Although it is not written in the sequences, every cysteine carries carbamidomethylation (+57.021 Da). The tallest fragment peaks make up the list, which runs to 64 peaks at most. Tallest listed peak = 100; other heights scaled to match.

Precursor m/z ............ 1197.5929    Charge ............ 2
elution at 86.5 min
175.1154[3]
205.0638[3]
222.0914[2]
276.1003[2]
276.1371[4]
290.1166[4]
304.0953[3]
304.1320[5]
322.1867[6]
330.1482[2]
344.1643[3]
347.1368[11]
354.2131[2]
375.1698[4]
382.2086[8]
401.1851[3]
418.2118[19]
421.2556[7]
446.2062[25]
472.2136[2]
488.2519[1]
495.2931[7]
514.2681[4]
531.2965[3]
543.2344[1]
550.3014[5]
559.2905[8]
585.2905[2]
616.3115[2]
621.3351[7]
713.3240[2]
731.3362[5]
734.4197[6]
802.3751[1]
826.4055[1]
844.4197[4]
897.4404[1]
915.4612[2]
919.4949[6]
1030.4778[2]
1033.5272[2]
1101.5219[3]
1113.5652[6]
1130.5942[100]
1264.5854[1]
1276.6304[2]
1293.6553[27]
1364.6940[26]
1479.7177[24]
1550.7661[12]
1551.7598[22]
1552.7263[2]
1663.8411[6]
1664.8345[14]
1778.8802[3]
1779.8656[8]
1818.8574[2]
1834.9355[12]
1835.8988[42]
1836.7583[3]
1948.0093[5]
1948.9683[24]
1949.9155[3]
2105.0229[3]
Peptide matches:
#1 AAM[Oxidation]GVIGDLADAYPNGQLAEVFR | very strong
Modifications: oxidation on M3 | Chemical formula: C105H164N28O34S | Mass error: +1.1 ppm | Cleavages seen: 17 of 22 | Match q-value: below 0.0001 | Source protein: Importin-95 (SMACR_05454, A0A8S8ZI08) | Organism: Sordaria macrospora | Order taken from the database: A1-M3, P14-N15, G16-Q17, F22-R23
Assigned peaks: int M[Oxidation]G (205.0638), int AM[Oxidation]G (276.1003), b3 (290.1166), int M[Oxidation]GV (304.1320), y2 (322.1867), b4 (347.1368), int AM[Oxidation]GV (375.1698), b5-CH4SO (382.2086), a5 (418.2118), y3 (421.2556), b5 (446.2062), b6-CH4SO (495.2931), a6 (531.2965), y4 (550.3014), b6 (559.2905), b7 (616.3115), y5 (621.3351), b8-H2O (713.3240), b8 (731.3362), y6 (734.4197), b9-H2O (826.4055), b9 (844.4197), b10-H2O (897.4404), b10 (915.4612), y8 (919.4949), b11 (1030.4778), b12 (1101.5219), y10-NH3 (1113.5652), y10 (1130.5942), b13 (1264.5854), y11-NH3 (1276.6304), y11 (1293.6553), y12 (1364.6940), y13 (1479.7177), y14 (1550.7661), y14 iso1 (1551.7598), y15 (1663.8411), y16 (1778.8802), y17-NH3 (1818.8574), y17 (1835.8988), y18 (1948.9683)

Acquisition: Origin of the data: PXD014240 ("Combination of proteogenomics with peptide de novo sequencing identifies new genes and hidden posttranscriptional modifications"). The sample was taken from Sordaria macrospora. Experimental condition: strain: R19027 (wild type); genotype: wild type; genome: PRJNA391581; material: mycelium; time: 7 days; medium: BMM liquid medium; method: trypsin digestion, pH 8. The enzyme used for digestion was trypsin.